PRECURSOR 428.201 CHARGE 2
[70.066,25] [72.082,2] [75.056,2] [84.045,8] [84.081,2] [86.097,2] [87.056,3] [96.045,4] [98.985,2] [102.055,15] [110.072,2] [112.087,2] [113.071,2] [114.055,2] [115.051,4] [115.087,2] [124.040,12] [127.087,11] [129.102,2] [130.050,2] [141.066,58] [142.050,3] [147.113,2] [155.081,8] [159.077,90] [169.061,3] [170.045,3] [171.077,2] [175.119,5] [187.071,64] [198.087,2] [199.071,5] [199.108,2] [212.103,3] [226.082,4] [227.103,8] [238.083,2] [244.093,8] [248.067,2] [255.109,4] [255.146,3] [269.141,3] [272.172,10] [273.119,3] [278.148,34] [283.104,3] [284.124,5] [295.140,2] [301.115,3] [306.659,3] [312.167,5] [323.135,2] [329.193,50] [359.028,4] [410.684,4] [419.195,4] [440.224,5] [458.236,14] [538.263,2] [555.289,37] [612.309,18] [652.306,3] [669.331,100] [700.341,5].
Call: QDGPGPER [fair]; alternatively QDGPGEPR [speculative]
Precursor neutral mass: 854.387 Da
Fragment annotation, assuming the first:
y5	555.289
y5++	278.148
imm. P	70.066
y6	612.309
imm. E	102.055
y4	458.236
imm. E-H2O	84.045
b2	244.093
y1	175.119
int. GPE	284.124
y4-H2O	440.224
p-H2O++	419.195
b2-H2O	226.082
y6++	306.659
b3-H2O	283.104
a3	273.119
y5-H2O++	269.141
b3	301.115
int. GPG	212.103
y5-NH3	538.263
imm. R-NH3	112.087

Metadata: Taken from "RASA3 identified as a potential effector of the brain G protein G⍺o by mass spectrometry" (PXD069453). The sample originates from Mus musculus. Sample details: material: whole brain lysate immunoprecipitate; treatment: anti-Gαo IP, GTPγS; dose: 100 µM nucleotide; extract: gel plug in-gel tryptic digest. The protein sample was treated with trypsin for digestion. Acquisition was done on Q Exactive Plus.